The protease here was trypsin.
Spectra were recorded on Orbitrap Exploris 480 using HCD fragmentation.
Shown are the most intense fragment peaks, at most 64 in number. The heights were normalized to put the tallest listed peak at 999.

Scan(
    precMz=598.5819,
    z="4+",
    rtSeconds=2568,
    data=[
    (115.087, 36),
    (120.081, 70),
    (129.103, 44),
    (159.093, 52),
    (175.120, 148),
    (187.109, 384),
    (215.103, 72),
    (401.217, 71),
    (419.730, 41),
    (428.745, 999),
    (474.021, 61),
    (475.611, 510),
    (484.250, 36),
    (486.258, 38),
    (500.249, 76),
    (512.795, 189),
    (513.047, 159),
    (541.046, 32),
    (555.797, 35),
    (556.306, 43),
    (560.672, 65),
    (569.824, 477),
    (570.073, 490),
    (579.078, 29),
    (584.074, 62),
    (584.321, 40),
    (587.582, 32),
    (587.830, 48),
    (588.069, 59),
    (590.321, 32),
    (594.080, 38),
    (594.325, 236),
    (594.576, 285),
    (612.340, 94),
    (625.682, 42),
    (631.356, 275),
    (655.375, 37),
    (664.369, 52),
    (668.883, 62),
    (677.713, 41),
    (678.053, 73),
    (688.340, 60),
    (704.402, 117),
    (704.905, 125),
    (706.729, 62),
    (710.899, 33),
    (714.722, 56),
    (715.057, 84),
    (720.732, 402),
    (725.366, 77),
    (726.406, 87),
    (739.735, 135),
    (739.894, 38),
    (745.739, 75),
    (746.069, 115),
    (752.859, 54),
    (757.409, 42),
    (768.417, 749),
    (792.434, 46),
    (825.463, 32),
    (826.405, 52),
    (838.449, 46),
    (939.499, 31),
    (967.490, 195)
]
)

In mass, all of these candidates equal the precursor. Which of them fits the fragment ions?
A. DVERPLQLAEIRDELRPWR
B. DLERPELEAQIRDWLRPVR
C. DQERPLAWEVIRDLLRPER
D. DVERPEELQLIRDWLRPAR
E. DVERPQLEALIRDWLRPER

E
How many b and y ions match? 13 for A, 3 for B, 5 for C, 7 for D and 19 for E.

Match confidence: 0.99
Explained peaks: imm W at 159.09 | y1+ at 175.12 | a2+ at 187.11 | b2+ at 215.10 | y3+ at 401.22 | b7++ at 419.73 | y6++ at 428.75 | y11+++ at 475.61 | b8++ at 484.25 | y7++ at 486.26 | b4+ at 500.25 | y16++++ at 512.80 | y16++++ iso1 at 513.05 | y8-NH3++ at 555.80 | y18++++ at 569.82 | y18++++ iso1 at 570.07 | prec-H2O++++ at 594.08 | prec-NH3++++ at 594.33 | prec-NH3++++ iso1 at 594.58 | b15+++ at 612.34 | y15+++ at 631.36 | b16+++ at 664.37 | y10-NH3++ at 668.88 | y11-NH3++ at 704.40 | y11-NH3++ iso1 at 704.91 | b12++ at 710.90 | b6+ at 725.37 | y17+++ at 726.41 | b18+++ at 739.74 | b13++ at 768.42 | y13-NH3++ at 825.46 | b7+ at 838.45 | a8+ at 939.50 | b8+ at 967.49